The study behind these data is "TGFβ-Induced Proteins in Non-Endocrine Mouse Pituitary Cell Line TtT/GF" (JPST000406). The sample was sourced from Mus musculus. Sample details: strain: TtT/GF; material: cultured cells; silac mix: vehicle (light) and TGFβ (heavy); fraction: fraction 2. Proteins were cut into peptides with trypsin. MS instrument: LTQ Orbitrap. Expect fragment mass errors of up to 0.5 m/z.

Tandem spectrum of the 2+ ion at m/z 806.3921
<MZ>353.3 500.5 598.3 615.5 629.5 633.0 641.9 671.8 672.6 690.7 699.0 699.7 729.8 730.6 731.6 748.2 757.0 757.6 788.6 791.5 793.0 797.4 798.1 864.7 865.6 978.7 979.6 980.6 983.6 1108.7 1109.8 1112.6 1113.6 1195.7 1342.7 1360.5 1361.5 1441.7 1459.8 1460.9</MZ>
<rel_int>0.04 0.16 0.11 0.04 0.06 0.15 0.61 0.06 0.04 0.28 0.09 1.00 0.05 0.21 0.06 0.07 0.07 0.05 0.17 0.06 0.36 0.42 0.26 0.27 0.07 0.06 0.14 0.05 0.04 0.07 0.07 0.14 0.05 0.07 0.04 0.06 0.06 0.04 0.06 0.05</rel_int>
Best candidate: VDDSSEDK[Label:13C(6)]TEFTVK[Label:13C(6)]
Chance of being right: 99%
Modified residues: a heavy SILAC label on K8 and a heavy SILAC label on K14; Formula: C55[13C]12H106N16O29; Precursor mass error: -1.1 ppm; Backbone bonds with an ion: 12 of 13; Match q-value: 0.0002; Protein match: Alanine--tRNA ligase, cytoplasmic (Aars1, Q8BGQ7); Protein positions: 551-564; Measured neutral mass: 1610.770 Da; Residues the ladder does not order: T12-V13
Peak annotations:
y(12)^2+ 699.7
y(11)^2+ 641.9
precursor-H2O^2+ 797.4
y(12)-H2O^2+ 690.7
y(7) 864.7
y(6) 730.6
y(4) 500.5
y(11)-H2O^2+ or b(6) 633.0
b(10) 1112.6
y(8) 979.6
y(10)^2+ 598.3
y(13)^2+ 757.0
y(9) 1108.7
y(7) iso1 865.6
y(10) 1195.7
b(13) 1459.8
y(6) iso1 731.6
y(5) 629.5
y(8) iso1 980.6
b(10) iso1 1113.6
b(13) iso1 1460.9
b(13)-H2O 1441.7
b(12)-H2O 1342.7
y(3) 353.3
b(9) 983.6
b(6)-H2O 615.5